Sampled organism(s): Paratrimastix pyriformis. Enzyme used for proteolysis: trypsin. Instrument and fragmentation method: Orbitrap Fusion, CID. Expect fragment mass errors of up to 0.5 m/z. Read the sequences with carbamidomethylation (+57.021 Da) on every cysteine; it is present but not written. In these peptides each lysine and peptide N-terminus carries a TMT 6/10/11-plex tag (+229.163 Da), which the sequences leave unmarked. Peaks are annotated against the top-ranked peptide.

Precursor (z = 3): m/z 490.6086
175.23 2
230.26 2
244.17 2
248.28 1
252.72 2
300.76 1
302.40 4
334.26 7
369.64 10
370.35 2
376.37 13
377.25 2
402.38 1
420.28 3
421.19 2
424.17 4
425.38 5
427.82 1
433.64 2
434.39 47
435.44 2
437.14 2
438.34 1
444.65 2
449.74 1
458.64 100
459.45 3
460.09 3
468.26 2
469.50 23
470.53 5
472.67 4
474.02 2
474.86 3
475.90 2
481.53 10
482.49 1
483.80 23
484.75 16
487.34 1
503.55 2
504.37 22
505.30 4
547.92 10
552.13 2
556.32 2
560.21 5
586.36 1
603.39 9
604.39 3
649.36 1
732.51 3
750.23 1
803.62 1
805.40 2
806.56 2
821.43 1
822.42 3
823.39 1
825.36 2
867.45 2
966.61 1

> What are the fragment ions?
y1: 376.37
y2: 504.37
y2^2: 252.72
y3: 603.39
y3^2: 302.40
y4: 732.51
b2: 424.17
b4^2: 334.26
b5^2: 369.64
b6: 867.45
b6^2: 434.39
b7^2: 483.80
b8^2: 547.92
b6-H2O^2: 425.38
b7-H2O^2: 474.86
y1 M+1: 377.25
y2 M+1: 505.30
y3 M+1: 604.39

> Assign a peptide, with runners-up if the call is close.
GHQDAEVQK (high)

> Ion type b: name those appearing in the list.
b2, b4, b5, b6, b7 and b8.